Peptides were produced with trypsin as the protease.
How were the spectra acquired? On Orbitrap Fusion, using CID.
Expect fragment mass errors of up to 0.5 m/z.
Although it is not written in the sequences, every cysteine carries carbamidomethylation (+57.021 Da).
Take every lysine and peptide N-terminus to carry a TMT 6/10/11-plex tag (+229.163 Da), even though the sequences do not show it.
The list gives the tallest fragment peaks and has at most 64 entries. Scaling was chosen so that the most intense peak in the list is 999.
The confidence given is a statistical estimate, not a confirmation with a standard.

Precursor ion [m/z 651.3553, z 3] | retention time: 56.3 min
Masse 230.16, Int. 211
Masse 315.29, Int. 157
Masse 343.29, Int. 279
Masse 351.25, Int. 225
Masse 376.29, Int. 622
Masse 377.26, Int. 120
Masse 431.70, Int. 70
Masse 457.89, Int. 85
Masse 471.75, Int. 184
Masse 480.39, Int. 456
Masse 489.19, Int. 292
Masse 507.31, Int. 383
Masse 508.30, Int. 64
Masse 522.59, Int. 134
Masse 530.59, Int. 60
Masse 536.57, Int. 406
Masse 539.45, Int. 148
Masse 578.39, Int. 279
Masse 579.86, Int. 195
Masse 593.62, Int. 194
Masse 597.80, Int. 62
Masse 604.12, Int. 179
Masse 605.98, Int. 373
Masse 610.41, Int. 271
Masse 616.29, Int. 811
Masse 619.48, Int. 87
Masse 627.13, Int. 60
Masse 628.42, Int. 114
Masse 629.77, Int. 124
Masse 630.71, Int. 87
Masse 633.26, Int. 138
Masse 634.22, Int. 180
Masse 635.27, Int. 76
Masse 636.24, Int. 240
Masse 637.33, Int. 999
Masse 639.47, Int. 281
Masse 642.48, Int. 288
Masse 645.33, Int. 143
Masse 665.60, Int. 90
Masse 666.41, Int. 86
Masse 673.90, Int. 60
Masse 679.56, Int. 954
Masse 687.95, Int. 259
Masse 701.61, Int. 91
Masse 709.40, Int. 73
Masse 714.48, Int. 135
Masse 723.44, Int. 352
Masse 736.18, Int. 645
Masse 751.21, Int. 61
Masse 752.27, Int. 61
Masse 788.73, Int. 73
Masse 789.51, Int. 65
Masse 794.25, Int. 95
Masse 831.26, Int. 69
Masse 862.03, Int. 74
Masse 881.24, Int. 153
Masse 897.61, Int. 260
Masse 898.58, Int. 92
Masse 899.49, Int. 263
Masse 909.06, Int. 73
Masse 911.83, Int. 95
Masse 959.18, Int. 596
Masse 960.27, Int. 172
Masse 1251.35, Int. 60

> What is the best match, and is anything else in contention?
LRSDAGLESDTAMK
Match probability: 0.99
Could also be: none close

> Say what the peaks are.
| m/z | ion |
|---|---|
| 315.29 | a1 |
| 343.29 | b1 |
| 351.25 | b4++ |
| 376.29 | y1 |
| 377.26 | y1 13C |
| 471.75 | b7++ |
| 507.31 | y2 |
| 508.30 | y2 13C |
| 536.57 | b8++ |
| 578.39 | y3 |
| 579.86 | b9++ |
| 628.42 | b10-H2O++ |
| 637.33 | b10++ |
| 645.33 | precursor-H2O+++ |
| 679.56 | y4 |
| 687.95 | b11++ |
| 714.48 | b12-H2O++ |
| 723.44 | b12++ |

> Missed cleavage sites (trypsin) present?
1, after R2.